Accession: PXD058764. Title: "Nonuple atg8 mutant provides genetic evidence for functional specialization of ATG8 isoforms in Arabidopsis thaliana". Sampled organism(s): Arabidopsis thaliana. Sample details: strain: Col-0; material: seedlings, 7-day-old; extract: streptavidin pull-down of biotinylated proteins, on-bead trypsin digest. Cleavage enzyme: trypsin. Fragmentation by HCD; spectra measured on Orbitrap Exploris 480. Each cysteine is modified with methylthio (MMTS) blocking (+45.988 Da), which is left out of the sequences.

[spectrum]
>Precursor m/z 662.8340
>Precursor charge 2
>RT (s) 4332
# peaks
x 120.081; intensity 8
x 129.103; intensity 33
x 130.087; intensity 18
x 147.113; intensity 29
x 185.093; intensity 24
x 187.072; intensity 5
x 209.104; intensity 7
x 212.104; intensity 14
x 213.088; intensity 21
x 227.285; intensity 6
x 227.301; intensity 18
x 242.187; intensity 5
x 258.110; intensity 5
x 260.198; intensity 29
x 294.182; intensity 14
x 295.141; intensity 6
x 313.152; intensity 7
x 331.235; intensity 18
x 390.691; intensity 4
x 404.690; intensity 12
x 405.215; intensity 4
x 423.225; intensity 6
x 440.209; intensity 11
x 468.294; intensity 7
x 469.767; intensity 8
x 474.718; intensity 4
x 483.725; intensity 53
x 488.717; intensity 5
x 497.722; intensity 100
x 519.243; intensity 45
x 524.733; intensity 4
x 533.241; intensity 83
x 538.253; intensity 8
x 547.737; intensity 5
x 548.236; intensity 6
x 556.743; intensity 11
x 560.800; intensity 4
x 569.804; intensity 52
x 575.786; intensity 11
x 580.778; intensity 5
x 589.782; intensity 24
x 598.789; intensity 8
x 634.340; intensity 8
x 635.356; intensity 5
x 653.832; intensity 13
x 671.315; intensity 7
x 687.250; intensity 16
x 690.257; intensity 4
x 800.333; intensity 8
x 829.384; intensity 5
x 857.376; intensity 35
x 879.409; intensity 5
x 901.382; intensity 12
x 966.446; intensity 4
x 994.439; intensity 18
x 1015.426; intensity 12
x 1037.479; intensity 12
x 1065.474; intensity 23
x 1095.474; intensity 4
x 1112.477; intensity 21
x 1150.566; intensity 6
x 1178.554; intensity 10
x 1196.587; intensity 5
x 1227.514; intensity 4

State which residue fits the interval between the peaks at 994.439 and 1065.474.
A gap of 71.035 fits alanine (A), residue mass 71.037.

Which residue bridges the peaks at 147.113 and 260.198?
Delta = 113.085; match: leucine or isoleucine (L/I) (residue mass 113.084).

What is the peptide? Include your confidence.
ADAEQRGEHALK
Confidence: 0.99

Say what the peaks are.
129.10 → y1-H2O
130.09 → y1-NH3
147.11 → y1
187.07 → b2
209.10 → internal HA
242.19 → y2-H2O
258.11 → b3
260.20 → y2
331.24 → y3
468.29 → y4
469.77 → y8 2+
488.72 → b9-H2O 2+
497.72 → b9 2+
524.73 → b10-NH3 2+
533.24 → b10 2+
560.80 → y10-H2O 2+
569.80 → y10 2+
580.78 → b11-H2O 2+
589.78 → b11 2+
653.83 → precursor-H2O 2+
671.32 → b6
829.38 → a8
857.38 → b8
966.45 → a9
994.44 → b9
1037.48 → a10
1065.47 → b10
1150.57 → a11
1178.55 → b11

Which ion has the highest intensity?
Ion b9 2+ is the peak at m/z 497.722: the first 9 residues (ADAEQRGEH), charge 2+.

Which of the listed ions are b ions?
b2, b3, b6, b8, b9, b10 and b11.

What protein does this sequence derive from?
Keratin, type II cytoskeletal 2 epidermal (KRT2, P35908, Homo sapiens), residues 425 to 436.